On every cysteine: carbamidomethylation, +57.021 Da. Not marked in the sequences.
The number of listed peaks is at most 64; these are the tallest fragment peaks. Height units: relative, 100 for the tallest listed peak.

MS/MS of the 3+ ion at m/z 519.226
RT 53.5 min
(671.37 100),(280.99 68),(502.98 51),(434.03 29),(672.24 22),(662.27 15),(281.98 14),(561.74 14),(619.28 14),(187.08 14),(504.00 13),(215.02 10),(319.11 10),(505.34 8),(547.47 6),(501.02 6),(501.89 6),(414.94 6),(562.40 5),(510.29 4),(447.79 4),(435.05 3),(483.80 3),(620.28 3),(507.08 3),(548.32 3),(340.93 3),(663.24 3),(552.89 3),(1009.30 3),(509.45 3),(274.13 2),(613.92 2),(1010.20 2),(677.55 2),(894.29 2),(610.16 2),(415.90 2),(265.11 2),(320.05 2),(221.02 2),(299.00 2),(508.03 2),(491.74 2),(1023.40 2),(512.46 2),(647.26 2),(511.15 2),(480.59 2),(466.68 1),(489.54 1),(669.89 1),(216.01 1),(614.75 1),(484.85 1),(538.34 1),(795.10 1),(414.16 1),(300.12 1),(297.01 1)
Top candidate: DVDTHYYDLDGSR
Assignment confidence: 99%
Modifications: none
Elemental formula: C66H94N18O26
Explained intensity: 47%
Bonds covered: 6 of 12
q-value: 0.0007
Precursor neutral mass: 1554.656 Da
Explained peaks: 187.08 = a2+ | 215.02 = b2+ | 274.13 = y5++ | 319.11 = y3+ | 434.03 = y4+ | 435.05 = y4+ M+1 | 505.34 = b8++ | 561.74 = b9++ | 610.16 = b10-H2O++ | 613.92 = y10++ | 619.28 = b10++ | 662.27 = y6+ | 663.24 = y6+ M+1 | 671.37 = y11++ | 894.29 = b7+ | 1009.30 = b8+

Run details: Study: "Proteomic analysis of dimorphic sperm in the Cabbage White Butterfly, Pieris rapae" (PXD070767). Species: Pieris rapae rapae. Sample conditions: health: wild-caught adult male. enzyme=trypsin. Mass spectrometer Orbitrap Fusion Lumos, fragmentation CID. Fragment m/z values are accurate only to about 0.5.